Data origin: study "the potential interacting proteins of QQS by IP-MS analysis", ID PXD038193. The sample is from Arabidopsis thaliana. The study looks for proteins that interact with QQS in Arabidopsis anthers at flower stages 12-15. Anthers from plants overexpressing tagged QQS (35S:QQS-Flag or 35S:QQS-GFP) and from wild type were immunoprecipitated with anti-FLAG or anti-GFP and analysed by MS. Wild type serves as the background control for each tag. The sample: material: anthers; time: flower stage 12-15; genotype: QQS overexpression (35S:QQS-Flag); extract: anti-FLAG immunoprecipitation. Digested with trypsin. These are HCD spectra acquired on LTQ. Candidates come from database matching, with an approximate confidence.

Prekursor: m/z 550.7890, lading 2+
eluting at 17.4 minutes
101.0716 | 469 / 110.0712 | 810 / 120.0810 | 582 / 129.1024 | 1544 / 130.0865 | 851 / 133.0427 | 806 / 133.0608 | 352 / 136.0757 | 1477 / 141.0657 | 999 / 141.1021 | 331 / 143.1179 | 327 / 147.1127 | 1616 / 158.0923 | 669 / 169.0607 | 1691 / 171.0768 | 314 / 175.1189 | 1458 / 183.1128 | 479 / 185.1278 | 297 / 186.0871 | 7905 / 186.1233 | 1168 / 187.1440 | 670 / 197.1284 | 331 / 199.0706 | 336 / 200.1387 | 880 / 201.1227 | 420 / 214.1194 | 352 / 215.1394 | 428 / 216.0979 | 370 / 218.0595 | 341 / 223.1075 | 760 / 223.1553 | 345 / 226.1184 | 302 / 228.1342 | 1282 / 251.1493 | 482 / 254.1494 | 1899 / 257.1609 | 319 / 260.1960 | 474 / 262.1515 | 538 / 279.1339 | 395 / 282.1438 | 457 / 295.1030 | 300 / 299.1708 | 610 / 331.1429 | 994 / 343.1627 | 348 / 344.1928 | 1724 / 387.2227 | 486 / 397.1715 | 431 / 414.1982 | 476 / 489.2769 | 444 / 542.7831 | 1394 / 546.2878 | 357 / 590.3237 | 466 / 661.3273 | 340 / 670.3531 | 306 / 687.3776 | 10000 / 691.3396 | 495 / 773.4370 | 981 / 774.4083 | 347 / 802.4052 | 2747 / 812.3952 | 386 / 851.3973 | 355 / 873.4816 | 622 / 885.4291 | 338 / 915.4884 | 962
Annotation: 158.0923: a2; 169.0607: b2-NH3; 175.1189: y1; 183.1128: int. IS-H2O; 186.0871: b2; 200.1387: int. NI-CO; 201.1227: int. IS; 216.0979: int. TN; 228.1342: int. NI; 262.1515: y2; 282.1438: b3-NH3; 299.1708: b3; 343.1627: int. NID; 344.1928: y6^2+; 397.1715: b4-NH3; 414.1982: b4; 489.2769: y4; 590.3237: y5; 670.3531: y6-NH3; 687.3776: y6; 802.4052: y7; 915.4884: y8
First choice: ANIDPTNISR, probability 0.99
Monoisotopic mass: 1099.5622 Da
Precursor error: +1.1 ppm
Matched intensity: 56%
Bond coverage: 7 of 9
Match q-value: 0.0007
Observed mass: 1099.563 Da